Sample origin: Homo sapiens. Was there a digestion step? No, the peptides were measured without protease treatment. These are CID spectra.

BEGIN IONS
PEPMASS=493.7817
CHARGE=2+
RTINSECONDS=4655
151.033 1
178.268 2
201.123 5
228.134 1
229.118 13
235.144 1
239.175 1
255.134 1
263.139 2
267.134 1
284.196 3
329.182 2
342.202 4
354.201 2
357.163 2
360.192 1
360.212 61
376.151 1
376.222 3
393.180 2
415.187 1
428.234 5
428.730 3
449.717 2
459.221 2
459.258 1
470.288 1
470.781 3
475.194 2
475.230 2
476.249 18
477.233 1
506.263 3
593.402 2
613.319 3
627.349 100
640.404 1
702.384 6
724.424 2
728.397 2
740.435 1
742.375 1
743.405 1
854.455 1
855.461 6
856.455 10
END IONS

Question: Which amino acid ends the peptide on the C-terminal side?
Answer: Leucine or isoleucine [L/I].

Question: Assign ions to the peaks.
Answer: 360.212: y3 +DLI, 724.424: y7, 263.139: b2 +VY, 360.192: b3 +P, 627.349: b6 +PGI, 742.375: b7 +D, 855.461: b8 +L, 342.202: y3-H2O, 235.144: a2, 201.123: internal ID-CO, 229.118: internal ID

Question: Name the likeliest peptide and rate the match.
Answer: VYPPGIDLI
Assignment confidence: 98%

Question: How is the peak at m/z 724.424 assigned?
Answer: Ion y7 is the peak at m/z 724.424: the last 7 residues (PPGIDLI), charge 1+.

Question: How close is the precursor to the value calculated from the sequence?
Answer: Calculated m/z 493.7815 implies an error of +0.4 ppm.

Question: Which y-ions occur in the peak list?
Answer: y3 and y7.

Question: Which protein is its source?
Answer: Disco-interacting protein 2 homolog C (DIP2C, Q9Y2E4), residues 1033 to 1041.